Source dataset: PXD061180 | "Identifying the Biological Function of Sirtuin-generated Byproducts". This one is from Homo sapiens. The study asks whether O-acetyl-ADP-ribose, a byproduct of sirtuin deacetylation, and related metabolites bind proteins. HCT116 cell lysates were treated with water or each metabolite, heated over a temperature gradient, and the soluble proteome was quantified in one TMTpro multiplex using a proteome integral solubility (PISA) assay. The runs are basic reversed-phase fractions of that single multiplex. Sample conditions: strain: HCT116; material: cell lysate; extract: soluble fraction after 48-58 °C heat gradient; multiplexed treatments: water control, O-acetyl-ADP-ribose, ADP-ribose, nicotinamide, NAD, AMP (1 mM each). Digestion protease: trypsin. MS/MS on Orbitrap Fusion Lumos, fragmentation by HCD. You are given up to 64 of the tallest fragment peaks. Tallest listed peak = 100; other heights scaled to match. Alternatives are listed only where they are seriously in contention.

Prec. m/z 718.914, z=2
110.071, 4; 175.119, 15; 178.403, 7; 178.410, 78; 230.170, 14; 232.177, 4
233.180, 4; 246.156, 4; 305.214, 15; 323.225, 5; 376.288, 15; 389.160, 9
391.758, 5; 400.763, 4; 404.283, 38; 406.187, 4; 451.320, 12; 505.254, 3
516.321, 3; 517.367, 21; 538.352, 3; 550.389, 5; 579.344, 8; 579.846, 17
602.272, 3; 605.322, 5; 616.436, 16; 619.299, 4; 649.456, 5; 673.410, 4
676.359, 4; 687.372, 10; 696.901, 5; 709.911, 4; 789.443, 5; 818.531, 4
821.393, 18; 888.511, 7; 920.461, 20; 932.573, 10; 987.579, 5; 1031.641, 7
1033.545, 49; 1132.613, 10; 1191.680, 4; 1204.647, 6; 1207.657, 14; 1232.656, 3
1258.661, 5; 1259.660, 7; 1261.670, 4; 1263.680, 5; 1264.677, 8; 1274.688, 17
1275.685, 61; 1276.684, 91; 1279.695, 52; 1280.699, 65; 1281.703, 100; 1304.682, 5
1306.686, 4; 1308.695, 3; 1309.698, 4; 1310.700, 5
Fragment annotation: 175.12 y1 +R | 246.16 y2 +A | 406.19 y3 +C(cam) | 505.25 y4 +V | 619.30 y5 +N | 821.39 y7 +TT | 920.46 y8 +V | 1033.55 y9 +L | 404.28 b1 +(tmtpro)-V | 517.37 b2 +L | 616.44 b3 +V | 818.53 b5 +TT | 932.57 b6 +N | 1031.64 b7 +V | 1191.68 b8 +C(cam) | 389.16 y3-NH3 | 602.27 y5-NH3 | 376.29 a1 | 709.91 precursor-H2O++ | 305.21 intact tag
Best hit: (tmtpro)-VLVTTNVC(cam)AR [0.99]
Modified residues: a TMTpro tag on the N-terminus and carbamidomethylation on C8 | Chemical formula: C55[13C]7H110N16[15N]2O18S | Theoretical neutral mass: 1435.8142 Da | Order taken from the database: none